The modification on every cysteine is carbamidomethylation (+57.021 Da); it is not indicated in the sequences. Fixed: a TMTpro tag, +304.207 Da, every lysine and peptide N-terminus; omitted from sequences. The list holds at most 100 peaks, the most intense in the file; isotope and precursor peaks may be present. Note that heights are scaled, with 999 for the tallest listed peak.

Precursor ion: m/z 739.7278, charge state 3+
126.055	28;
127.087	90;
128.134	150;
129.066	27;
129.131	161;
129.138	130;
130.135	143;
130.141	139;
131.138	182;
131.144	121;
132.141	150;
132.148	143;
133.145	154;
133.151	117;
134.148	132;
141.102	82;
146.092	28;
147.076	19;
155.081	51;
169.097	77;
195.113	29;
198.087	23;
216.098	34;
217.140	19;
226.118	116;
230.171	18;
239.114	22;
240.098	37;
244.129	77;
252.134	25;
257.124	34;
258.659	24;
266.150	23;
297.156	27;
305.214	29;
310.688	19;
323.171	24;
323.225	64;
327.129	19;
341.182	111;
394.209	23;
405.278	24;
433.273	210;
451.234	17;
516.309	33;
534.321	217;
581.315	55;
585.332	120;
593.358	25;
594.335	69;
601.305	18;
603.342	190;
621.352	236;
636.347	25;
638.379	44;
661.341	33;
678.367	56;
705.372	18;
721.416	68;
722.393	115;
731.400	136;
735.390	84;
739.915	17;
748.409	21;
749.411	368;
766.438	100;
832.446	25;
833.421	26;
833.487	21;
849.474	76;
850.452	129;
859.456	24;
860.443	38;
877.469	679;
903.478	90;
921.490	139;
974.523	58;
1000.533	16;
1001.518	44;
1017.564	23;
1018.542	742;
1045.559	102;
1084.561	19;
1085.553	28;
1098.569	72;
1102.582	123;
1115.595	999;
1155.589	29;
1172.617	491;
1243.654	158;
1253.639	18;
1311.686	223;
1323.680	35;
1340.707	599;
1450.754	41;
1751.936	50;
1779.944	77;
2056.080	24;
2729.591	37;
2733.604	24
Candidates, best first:
#1 QTSQQPAGPPAQQRPPPQ (confident)
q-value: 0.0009; Source protein: Synapsin-1 (Syn1, P09951); Taxon: Rattus norvegicus; Neutral mass: 2216.162 Da; Stretches of unproven order: none
Fragment assignments:
m/z 127.087: internal-GP-CO
m/z 128.134: reporter
m/z 129.066: y1-H2O
m/z 129.131: reporter
m/z 129.138: reporter
m/z 130.135: reporter
m/z 130.141: reporter
m/z 131.138: reporter
m/z 131.144: reporter
m/z 132.141: reporter
m/z 132.148: reporter
m/z 133.145: reporter
m/z 133.151: reporter
m/z 134.148: reporter
m/z 141.102: internal-PA-CO
m/z 147.076: y1
m/z 155.081: internal-GP
m/z 169.097: internal-PA
m/z 195.113: internal-PP
m/z 198.087: internal-SQ-H2O
m/z 216.098: internal-SQ
m/z 226.118: y2-H2O
m/z 244.129: y2
m/z 252.134: internal-GPP
m/z 257.124: internal-QQ
m/z 266.150: internal-PPA
m/z 297.156: internal-QPA
m/z 305.214: intact tag
m/z 323.171: y3-H2O
m/z 341.182: y3
m/z 394.209: internal-PPAQ
m/z 405.278: a1
m/z 433.273: b1
m/z 516.309: b2-H2O
m/z 534.321: b2
m/z 581.315: internal-PAQQR
m/z 593.358: a3
m/z 594.335: y5
m/z 603.342: b3-H2O
m/z 621.352: b3
m/z 678.367: internal-PPAQQR
m/z 705.372: y6-NH3
m/z 721.416: a4
m/z 722.393: y6
m/z 731.400: b4-H2O
m/z 749.411: b4
m/z 833.421: y7-NH3
m/z 849.474: a5
m/z 850.452: y7
m/z 859.456: b5-H2O
m/z 860.443: b5-NH3
m/z 877.469: b5
m/z 921.490: y8
m/z 974.523: b6
m/z 1001.518: y9-NH3
m/z 1017.564: a7
m/z 1018.542: y9
m/z 1045.559: b7
m/z 1084.561: b8-H2O
m/z 1085.553: b8-NH3
m/z 1098.569: y10-NH3
m/z 1102.582: b8
m/z 1115.595: y10
m/z 1155.589: y11-NH3
m/z 1172.617: y11
m/z 1243.654: y12
m/z 1323.680: y13-NH3
m/z 1340.707: y13
m/z 1751.936: a14
m/z 1779.944: b14

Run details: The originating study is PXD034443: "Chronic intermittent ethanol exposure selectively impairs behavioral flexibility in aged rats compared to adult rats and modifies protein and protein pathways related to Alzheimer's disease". The sample was sourced from Rattus norvegicus. Recorded for this sample: material: hippocampus; time: aged (70 weeks old at start); tmt mix: ethanol gavage and water gavage rats; fraction: 16. The digest was prepared with trypsin. The data come from Q Exactive HF.